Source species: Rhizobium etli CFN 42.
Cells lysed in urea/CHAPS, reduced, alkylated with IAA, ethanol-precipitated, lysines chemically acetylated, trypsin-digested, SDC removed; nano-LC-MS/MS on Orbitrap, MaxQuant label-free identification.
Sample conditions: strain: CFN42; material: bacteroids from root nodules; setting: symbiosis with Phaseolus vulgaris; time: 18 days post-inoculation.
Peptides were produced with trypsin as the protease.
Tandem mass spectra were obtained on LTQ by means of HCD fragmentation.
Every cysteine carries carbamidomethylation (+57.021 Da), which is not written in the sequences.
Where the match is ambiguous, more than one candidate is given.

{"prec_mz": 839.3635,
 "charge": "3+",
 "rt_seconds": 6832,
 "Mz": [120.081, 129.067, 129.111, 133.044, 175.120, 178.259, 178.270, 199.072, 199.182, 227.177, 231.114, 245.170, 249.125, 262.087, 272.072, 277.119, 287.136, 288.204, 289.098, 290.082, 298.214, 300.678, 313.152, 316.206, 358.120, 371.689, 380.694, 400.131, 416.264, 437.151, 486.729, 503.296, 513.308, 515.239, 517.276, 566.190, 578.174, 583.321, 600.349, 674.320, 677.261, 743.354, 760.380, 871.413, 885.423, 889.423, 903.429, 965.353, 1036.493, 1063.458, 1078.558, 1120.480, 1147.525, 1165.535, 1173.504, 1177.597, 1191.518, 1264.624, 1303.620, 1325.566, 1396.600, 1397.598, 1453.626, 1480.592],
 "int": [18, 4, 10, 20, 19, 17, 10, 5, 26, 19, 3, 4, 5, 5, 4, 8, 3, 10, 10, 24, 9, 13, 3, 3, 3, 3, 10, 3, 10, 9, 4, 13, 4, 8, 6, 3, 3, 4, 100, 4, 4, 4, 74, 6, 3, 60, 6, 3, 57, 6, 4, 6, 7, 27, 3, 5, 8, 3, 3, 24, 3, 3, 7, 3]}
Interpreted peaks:
y1 +R: 175.120
y2 +I: 288.204
y4 +GA: 416.264
y5 +S: 503.296
y6 +P: 600.349
y6²⁺: 300.678
y7 +C: 760.380
y7²⁺: 380.694
y8 +E: 889.423
y9 +F: 1036.493
y10 +E: 1165.535
y11 +C: 1325.566
y12 +A: 1396.600
y13 +G: 1453.626
b2 +II: 227.177
b3 +A: 298.214
b6 +SQ[Deamidated]C: 674.320
b8 +TQ: 903.429
b9 +C: 1063.458
b10 +G: 1120.480
b11 +A: 1191.518
b13 +CE: 1480.592
y6-NH3: 583.321
y7-NH3: 743.354
y7-H2O²⁺: 371.689
y8-H2O: 871.413
y10-H2O: 1147.525
b8-H2O: 885.423
b11-H2O: 1173.504
a2: 199.182
internal GA: 129.067
internal EF-CO: 249.125
internal CT: 262.087
internal EF: 277.119
internal QC: 289.098
internal Q[Deamidated]C: 290.082
internal PSGA: 313.152
internal CEF: 437.151
internal CEFE: 566.190
immonium F: 120.081
immonium C(cam): 133.044
y12 isotope: 1397.598
Candidate sequences:
- IIASQ[Deamidated]CTQCGACEFECPSGAIR 55%
- IIASQCTQ[Deamidated]CGACEFECPSGAIR 40%
Same sequence; the site is what is uncertain.
From protein: Ferredoxin-like protein in nif region (RHE_PD00230, Q8KLB9)